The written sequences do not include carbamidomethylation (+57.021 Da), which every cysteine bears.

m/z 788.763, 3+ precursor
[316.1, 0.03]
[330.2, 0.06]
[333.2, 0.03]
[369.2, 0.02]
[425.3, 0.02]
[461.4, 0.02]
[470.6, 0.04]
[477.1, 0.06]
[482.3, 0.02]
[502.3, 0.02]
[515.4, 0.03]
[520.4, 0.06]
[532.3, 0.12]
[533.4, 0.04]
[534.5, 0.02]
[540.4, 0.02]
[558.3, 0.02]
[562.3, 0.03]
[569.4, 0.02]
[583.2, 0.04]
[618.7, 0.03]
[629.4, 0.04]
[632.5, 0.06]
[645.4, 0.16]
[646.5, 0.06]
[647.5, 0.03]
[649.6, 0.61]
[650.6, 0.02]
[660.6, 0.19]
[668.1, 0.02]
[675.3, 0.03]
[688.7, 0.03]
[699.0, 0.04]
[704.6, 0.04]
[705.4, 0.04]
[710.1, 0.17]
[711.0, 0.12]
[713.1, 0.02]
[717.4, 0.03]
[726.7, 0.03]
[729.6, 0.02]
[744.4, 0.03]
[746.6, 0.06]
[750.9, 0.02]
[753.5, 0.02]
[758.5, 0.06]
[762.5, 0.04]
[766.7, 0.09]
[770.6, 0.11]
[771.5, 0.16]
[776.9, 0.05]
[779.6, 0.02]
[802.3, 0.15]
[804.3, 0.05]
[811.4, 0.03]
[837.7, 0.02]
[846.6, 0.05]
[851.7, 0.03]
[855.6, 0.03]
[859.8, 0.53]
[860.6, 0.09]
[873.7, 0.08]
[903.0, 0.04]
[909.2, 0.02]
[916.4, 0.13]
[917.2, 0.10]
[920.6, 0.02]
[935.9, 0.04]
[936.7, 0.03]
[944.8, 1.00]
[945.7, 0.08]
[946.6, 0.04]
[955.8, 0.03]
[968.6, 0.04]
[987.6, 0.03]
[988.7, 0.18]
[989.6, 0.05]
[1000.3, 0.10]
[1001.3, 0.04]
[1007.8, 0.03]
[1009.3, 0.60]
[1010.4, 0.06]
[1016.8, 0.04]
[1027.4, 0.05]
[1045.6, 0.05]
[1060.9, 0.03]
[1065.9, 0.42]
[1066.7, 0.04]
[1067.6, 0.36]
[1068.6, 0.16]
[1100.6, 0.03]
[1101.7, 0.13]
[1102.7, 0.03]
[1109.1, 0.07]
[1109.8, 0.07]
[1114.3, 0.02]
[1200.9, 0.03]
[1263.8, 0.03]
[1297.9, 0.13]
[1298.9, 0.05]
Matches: unidentified
Precursor neutral mass: 2363.267 Da

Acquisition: Organism: Bacillus subtilis subsp. subtilis str. 168. Recorded for this sample: strain: 168 trp+; material: cells; extract: trypsin digest; method: LTQ Orbitrap Elite, CID. Proteins were cut into peptides with trypsin. How were the ions fragmented? By CID. The fragment scans are low resolution (about ±0.5 m/z).